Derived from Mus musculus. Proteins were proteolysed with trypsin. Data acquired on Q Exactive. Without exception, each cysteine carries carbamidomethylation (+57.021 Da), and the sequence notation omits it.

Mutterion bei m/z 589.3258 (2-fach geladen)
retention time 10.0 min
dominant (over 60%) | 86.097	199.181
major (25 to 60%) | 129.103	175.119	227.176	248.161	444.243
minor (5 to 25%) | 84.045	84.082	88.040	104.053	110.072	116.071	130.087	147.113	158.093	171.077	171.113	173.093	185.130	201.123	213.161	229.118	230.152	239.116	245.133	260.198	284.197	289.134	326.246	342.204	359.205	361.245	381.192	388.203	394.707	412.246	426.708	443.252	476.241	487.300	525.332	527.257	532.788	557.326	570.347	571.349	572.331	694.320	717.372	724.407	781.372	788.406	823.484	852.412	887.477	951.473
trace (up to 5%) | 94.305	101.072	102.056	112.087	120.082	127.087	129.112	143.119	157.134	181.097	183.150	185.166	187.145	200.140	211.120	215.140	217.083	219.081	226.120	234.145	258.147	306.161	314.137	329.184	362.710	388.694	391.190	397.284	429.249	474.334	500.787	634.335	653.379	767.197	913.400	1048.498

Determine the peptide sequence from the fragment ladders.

With m/z 589.3258 and charge 2+, the precursor has a neutral mass of 1176.637 Da.

Series: y; read from: C-terminus; start: water plus a proton (19.018):
y1 175.119: +156.101 = R
y3 359.205: +184.086 = maybe P + S; order not shown
y4 487.300: +128.095 = K
y5 634.335: +147.035 = M(+15.99)
y6 781.372: +147.037 = M(+15.99)
y7 852.412: +71.040 = A
y8 951.473: +99.061 = V
MH+ minus the last y ion: 226.17 = possibly L/I + L/I

The b ladder begins at 1.007 (a proton) and is read from the N-terminus:
b2 227.176: +226.169 = possibly L/I + L/I
b3 326.246: +99.070 = V
b4 397.284: +71.038 = A

Together the steps give (226.169 Da)VAM(+15.99)M(+15.99)K(184.086 Da)R, with each open stretch written as its mass.

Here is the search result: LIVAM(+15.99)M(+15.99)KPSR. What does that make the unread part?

The gap of 226.169 is LI, calculated 226.168.
The gap of 184.086 is PS, calculated 184.085.
The peptide's calculated mass is 1176.636 Da.

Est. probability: 0.99
Ion assignments:
86.097 immonium L/I
199.181 a2
227.176 b2
175.119 y1
444.243 y8-CH4SO²⁺
359.205 y3
887.477 y8-CH4SO
476.241 y8²⁺
788.406 y7-CH4SO
84.082 immonium K-NH3
557.326 prec-CH4SO²⁺
852.412 y7
951.473 y8
426.708 y7²⁺
394.707 y7-CH4SO²⁺
104.053 immonium M
171.113 internal VA
717.372 y6-CH4SO
284.197 internal IVA
326.246 b3
487.300 y4
532.788 y9²⁺
158.093 y1-NH3
781.372 y6
213.161 internal IV
391.190 y6²⁺
634.335 y5
500.787 y9-CH4SO²⁺
185.166 internal IV-CO
143.119 internal VA-CO
219.081 internal AM(+15.99)
112.087 immonium R-NH3
397.284 b4